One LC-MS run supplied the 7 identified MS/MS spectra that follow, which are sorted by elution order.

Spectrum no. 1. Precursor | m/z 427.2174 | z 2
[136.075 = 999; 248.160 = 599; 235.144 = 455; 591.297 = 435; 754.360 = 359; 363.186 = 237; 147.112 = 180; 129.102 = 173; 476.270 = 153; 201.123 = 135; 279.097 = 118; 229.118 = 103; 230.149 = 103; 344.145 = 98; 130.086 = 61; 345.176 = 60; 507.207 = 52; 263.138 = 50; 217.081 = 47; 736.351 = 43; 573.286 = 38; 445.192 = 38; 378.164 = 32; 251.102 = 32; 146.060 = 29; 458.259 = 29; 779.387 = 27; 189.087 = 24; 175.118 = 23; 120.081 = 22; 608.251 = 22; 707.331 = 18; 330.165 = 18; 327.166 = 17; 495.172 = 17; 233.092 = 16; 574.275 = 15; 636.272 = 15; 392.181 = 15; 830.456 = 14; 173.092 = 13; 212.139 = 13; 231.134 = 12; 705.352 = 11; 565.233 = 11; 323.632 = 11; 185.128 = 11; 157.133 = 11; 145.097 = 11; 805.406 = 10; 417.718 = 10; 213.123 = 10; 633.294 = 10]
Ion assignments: y_1-H2O = 129.102 | y_1-NH3 = 130.086 | imm Y = 136.075 | y_1 = 147.112 | int. DT-CO = 189.087 | int. DI-CO = 201.123 | int. DT = 217.081 | int. DI = 229.118 | y_2-H2O = 230.149 | y_2-NH3 = 231.134 | a_2 = 235.144 | y_2 = 248.160 | int. YD-CO = 251.102 | b_2 = 263.138 | int. YD = 279.097 | int. IDT = 330.165 | int. DID = 344.145 | y_3-H2O = 345.176 | y_3 = 363.186 | b_3 = 378.164 | int. YDI = 392.181 | int. DIDT = 445.192 | y_4-H2O = 458.259 | y_4 = 476.270 | int. YDID = 507.207 | y_5-H2O = 573.286 | y_5-NH3 = 574.275 | y_5 = 591.297 | y_6-H2O = 736.351 | y_6 = 754.360
Peptide matches:
* VYDIDTK (prob. 99%)
Modified residues: none
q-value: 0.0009
Species: Marchantia polymorpha
Observed mass: 852.420 Da

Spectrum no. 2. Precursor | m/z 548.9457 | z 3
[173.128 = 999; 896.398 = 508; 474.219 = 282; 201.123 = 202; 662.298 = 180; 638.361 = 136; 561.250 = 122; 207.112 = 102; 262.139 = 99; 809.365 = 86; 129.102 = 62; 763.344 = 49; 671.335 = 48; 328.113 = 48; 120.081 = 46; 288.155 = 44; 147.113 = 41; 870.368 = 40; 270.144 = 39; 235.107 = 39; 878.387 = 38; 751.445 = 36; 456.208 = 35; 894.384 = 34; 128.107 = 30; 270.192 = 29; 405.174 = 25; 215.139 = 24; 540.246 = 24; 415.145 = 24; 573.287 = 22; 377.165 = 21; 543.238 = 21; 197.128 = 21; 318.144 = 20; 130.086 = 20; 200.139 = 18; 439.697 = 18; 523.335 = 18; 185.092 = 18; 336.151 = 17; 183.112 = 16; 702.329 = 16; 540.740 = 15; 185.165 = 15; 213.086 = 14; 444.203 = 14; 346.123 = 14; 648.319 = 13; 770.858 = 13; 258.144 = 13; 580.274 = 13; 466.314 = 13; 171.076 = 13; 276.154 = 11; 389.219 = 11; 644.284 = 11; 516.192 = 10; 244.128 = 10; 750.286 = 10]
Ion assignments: y_1-H2O = 129.102 | y_1-NH3 = 130.086 | y_1 = 147.113 | y_2-H2O = 258.144 | b_2 = 270.192 | y_2 = 276.154 | b_4 = 466.314 | b_5 = 523.335 | b_6 = 638.361 | y_5 = 648.319 | b_7 = 751.445 | y_6 = 763.344 | y_7 = 894.384
Peptide matches:
* RLPVGDLMDDKEEK (prob. 90%)
Modified residues: none
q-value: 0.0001
Species: Marchantia polymorpha
Observed mass: 1643.815 Da

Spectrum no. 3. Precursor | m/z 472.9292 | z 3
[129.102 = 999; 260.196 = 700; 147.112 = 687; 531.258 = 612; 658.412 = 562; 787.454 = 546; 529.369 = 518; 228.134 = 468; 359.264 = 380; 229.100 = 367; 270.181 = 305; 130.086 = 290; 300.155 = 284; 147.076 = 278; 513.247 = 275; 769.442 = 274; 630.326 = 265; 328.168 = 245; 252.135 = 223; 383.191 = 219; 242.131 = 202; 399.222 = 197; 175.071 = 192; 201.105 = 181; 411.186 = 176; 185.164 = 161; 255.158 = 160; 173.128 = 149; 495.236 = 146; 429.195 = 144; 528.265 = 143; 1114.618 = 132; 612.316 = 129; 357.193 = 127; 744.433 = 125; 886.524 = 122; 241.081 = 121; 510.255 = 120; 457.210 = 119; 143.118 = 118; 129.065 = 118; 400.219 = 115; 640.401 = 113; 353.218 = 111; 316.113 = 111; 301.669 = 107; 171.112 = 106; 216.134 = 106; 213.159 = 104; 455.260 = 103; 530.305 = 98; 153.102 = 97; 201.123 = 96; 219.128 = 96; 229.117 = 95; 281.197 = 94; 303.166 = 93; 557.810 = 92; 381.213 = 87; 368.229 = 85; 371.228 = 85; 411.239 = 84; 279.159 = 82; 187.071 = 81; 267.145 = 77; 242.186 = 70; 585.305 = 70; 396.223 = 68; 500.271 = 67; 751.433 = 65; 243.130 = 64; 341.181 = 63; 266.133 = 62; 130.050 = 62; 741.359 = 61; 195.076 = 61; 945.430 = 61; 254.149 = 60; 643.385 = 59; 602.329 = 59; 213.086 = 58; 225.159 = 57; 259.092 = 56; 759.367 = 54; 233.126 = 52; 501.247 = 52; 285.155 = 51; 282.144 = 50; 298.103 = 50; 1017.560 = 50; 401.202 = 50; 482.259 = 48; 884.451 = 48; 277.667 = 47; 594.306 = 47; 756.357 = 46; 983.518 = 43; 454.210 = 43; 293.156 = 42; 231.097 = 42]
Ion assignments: y_1-H2O = 129.102 | y_1-NH3 = 130.086 | int. GL-CO = 143.118 | a_2 = 147.076 | y_1 = 147.112 | int. GL = 171.112 | b_2 = 175.071 | int. LV-CO = 185.164 | int. EG = 187.071 | int. PM-CO = 201.105 | int. VE-CO = 201.123 | int. LV = 213.159 | int. SK = 216.134 | int. PM = 229.100 | int. VE = 229.117 | int. EE-CO = 231.097 | int. EE-H2O = 241.081 | y_2-H2O = 242.186 | int. EE = 259.092 | y_2 = 260.196 | b_5^2 = 266.133 | int. GLV = 270.181 | int. EGL-H2O = 282.144 | b_3-H2O = 285.155 | int. EEG-H2O = 298.103 | int. EGL = 300.155 | b_3 = 303.166 | int. EEG = 316.113 | int. PMV = 328.168 | int. KPM = 357.193 | y_3 = 359.264 | b_4-NH3 = 383.191 | int. EGLV = 399.222 | b_4 = 400.219 | int. EEGL = 429.195 | int. PMVE = 457.210 | b_5-H2O = 513.247 | y_5 = 529.369 | b_5 = 531.258 | y_10^2 = 557.810 | a_6 = 602.329 | b_6-H2O = 612.316 | b_6 = 630.326 | y_6-H2O = 640.401 | y_6 = 658.412 | b_7-H2O = 741.359 | b_7 = 759.367 | y_7-H2O = 769.442 | y_7 = 787.454 | y_8 = 886.524 | b_9 = 945.430 | y_9 = 1017.560 | y_10 = 1114.618
Peptide matches:
* SSKPMVEEGLVIK (prob. 99%)
Modified residues: none
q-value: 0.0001
Species: Marchantia polymorpha
Observed mass: 1415.766 Da

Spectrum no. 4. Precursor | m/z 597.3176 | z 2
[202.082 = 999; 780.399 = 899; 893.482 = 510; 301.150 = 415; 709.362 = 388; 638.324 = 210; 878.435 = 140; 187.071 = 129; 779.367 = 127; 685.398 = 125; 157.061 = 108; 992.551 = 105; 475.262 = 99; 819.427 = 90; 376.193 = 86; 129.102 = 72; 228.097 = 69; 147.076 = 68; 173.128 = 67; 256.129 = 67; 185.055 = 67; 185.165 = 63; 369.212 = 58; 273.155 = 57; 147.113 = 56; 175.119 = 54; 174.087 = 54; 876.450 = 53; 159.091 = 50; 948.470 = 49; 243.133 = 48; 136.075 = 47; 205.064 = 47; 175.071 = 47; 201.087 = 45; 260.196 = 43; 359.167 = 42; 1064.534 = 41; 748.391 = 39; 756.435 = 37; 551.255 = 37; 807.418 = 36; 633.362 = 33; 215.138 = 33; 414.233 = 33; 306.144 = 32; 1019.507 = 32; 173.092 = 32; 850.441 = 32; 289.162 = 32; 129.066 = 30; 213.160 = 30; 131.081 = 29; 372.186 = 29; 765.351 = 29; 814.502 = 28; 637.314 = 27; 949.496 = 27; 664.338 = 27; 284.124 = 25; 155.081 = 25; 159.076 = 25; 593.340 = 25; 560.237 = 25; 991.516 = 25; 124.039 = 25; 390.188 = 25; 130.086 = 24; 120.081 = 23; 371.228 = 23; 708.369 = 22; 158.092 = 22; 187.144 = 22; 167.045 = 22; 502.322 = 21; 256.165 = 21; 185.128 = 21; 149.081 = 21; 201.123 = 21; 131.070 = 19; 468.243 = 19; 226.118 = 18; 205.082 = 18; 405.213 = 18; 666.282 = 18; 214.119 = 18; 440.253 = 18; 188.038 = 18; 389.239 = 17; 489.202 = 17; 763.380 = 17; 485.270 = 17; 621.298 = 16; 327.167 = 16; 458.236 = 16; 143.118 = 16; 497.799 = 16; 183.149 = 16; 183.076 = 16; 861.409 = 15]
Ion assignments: imm Y = 136.075 | y_1-NH3 = 158.092 | a_2 = 174.087 | y_1 = 175.119 | b_2-NH3 = 185.055 | int. IA = 185.128 | int. VI-CO = 185.165 | b_2 = 202.082 | int. VI = 213.160 | int. NV = 214.119 | int. IAA = 256.165 | a_3 = 273.155 | b_3-NH3 = 284.124 | y_3 = 289.162 | b_3 = 301.150 | int. AAY = 306.144 | y_4-NH3 = 359.167 | y_4 = 376.193 | int. AAYV = 405.213 | b_4 = 414.233 | y_5-NH3 = 458.236 | b_5-NH3 = 468.243 | y_5 = 475.262 | b_5 = 485.270 | y_6-NH3 = 621.298 | y_6 = 638.324 | y_7 = 709.362 | y_8-NH3 = 763.380 | y_8 = 780.399 | y_9-NH3 = 876.450 | y_9 = 893.482 | a_11 = 991.516 | y_10 = 992.551 | b_11 = 1019.507
Peptide matches:
* SNVIAAYVSGGR (prob. 99%)
Modified residues: none
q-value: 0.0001
Observed mass: 1192.621 Da
Further peaks fit a co-eluting peptide: SSAEADMLELK, charge 2, m/z 597.29; its peaks: y_1 = 147.113 | b_2 = 175.071 | y_2 = 260.196 | y_3 = 389.239 | y_4 = 502.322 | y_5 = 633.362 | y_6 = 748.391 | y_7 = 819.427 | y_8 = 948.470

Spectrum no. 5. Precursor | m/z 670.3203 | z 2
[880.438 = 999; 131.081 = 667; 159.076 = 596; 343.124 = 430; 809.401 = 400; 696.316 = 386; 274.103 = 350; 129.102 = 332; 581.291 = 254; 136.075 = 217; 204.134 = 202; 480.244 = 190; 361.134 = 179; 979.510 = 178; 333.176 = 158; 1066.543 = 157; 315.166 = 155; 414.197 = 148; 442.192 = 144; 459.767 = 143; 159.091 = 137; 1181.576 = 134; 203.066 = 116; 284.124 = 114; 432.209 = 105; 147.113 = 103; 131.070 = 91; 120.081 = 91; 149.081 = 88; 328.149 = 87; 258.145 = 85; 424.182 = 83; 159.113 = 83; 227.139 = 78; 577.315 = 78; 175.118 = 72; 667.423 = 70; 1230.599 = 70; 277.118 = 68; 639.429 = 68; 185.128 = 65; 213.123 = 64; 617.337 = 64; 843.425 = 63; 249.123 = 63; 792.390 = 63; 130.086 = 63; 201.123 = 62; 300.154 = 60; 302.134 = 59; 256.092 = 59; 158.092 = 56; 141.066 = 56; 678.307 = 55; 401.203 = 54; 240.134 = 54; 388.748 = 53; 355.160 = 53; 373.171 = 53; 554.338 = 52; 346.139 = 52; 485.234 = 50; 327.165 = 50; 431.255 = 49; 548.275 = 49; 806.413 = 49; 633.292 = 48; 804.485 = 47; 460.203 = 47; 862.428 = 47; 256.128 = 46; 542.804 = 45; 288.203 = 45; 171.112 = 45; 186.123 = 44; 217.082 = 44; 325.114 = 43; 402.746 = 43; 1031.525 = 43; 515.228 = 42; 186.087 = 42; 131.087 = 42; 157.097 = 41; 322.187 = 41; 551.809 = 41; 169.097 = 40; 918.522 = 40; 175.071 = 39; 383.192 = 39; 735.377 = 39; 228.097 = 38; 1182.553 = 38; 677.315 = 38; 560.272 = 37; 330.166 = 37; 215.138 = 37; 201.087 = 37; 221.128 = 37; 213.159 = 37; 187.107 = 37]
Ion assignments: imm F = 120.081 | y_1-H2O = 129.102 | y_1-NH3 = 130.086 | a_2 = 131.081 | b_2-H2O = 141.066 | y_1 = 147.113 | b_2 = 159.076 | int. VA = 171.112 | int. DS-CO = 175.071 | int. AL = 185.128 | y_2-H2O = 186.123 | y_2-NH3 = 187.107 | int. DS = 203.066 | y_2 = 204.134 | int. DT = 217.082 | int. TF-CO = 221.128 | int. SVA-H2O = 240.134 | int. TF = 249.123 | b_3-H2O = 256.092 | int. SVA = 258.145 | b_3 = 274.103 | int. FE = 277.118 | int. DSV-H2O = 284.124 | int. ALD = 300.154 | int. DSV = 302.134 | y_3-H2O = 315.166 | int. LDT = 330.166 | y_3 = 333.176 | b_4-H2O = 343.124 | b_4 = 361.134 | int. ADSV = 373.171 | int. ALDT = 401.203 | y_8-NH3^2 = 432.209 | b_5-H2O = 442.192 | b_5 = 460.203 | y_4 = 480.244 | y_5 = 581.291 | y_6-H2O = 678.307 | y_6 = 696.316 | y_7 = 809.401 | y_8-H2O = 862.428 | y_8 = 880.438 | y_9 = 979.510 | y_10 = 1066.543 | y_11 = 1181.576
Peptide matches:
* SADSVALDTFEGK (prob. 99%)
Modified residues: none
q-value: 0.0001
Species: Marchantia polymorpha
Observed mass: 1338.626 Da

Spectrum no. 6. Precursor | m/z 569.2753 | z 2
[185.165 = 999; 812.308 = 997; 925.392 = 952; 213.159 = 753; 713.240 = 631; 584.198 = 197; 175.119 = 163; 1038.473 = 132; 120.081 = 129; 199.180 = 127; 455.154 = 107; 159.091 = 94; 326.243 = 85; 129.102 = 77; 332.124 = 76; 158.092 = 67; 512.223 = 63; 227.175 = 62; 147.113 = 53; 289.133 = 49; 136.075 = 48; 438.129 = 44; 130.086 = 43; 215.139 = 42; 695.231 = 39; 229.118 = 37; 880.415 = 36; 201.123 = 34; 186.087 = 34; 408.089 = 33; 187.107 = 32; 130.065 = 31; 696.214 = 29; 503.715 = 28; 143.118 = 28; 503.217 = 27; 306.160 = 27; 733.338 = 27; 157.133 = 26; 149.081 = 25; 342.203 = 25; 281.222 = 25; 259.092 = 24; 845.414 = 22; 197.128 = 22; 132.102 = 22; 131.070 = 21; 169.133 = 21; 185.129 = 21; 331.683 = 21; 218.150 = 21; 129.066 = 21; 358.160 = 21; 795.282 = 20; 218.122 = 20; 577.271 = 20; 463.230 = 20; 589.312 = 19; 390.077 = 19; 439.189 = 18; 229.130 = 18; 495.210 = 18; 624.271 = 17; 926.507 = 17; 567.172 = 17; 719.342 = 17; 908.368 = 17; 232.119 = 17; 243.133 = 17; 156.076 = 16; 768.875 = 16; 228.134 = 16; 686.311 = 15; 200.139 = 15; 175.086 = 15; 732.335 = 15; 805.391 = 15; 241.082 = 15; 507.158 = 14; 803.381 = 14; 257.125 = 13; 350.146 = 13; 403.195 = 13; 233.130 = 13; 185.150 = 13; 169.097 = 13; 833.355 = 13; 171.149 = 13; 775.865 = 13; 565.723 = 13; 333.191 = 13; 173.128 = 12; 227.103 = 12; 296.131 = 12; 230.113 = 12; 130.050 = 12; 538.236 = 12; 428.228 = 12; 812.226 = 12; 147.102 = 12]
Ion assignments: y_1-NH3 = 158.092 | y_1 = 175.119 | a_2 = 185.165 | int. LI-CO = 199.180 | int. VE-CO = 201.123 | b_2 = 213.159 | int. LI = 227.175 | int. VE = 229.118 | int. EE-H2O = 241.082 | int. EE = 259.092 | y_2-NH3 = 289.133 | y_2 = 306.160 | b_3 = 326.243 | int. IVE = 342.203 | int. VEE = 358.160 | int. EEC(+45.99)-H2O = 390.077 | int. EEC(+45.99) = 408.089 | y_3-NH3 = 438.129 | y_3 = 455.154 | int. VEEC(+45.99) = 507.158 | y_4-NH3 = 567.172 | y_4 = 584.198 | y_5-H2O = 695.231 | y_5-NH3 = 696.214 | y_5 = 713.240 | y_6-NH3 = 795.282 | y_6 = 812.308 | y_7-NH3 = 908.368 | y_7 = 925.392 | y_8 = 1038.473
Peptide matches:
* VLIVEEC(+45.99)MR (prob. 99%)
Modified residues: methylthio (MMTS) blocking on C7
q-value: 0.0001
Species: Marchantia polymorpha
Observed mass: 1136.536 Da

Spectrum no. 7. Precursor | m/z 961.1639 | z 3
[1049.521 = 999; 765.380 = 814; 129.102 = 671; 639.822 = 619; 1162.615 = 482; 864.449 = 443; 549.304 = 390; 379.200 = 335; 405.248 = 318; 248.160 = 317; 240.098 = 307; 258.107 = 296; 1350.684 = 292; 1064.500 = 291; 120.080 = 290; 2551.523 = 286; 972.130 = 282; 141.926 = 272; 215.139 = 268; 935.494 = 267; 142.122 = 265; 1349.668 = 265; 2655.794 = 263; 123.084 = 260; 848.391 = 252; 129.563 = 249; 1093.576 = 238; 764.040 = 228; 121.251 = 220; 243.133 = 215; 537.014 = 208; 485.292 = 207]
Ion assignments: imm F = 120.080 | y_1-H2O = 129.102 | b_2 = 215.139 | int. EQ-H2O = 240.098 | int. LE = 243.133 | y_2 = 248.160 | int. EQ = 258.107 | y_3 = 379.200 | y_5 = 549.304 | b_12^2 = 639.822 | y_7 = 765.380 | y_8 = 864.449 | y_9 = 935.494 | y_10 = 1049.521 | y_11 = 1162.615 | b_13 = 1349.668
Peptide matches:
* LTAFKPFESAADALEQINAVSEGIMTK (prob. 90%)
Modified residues: none
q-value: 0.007
Species: Marchantia polymorpha
Observed mass: 2880.470 Da

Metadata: Material from Marchantia polymorpha was analysed. The sample was digested using trypsin. The instrument in this experiment was Orbitrap Exploris 480; ions were fragmented by HCD.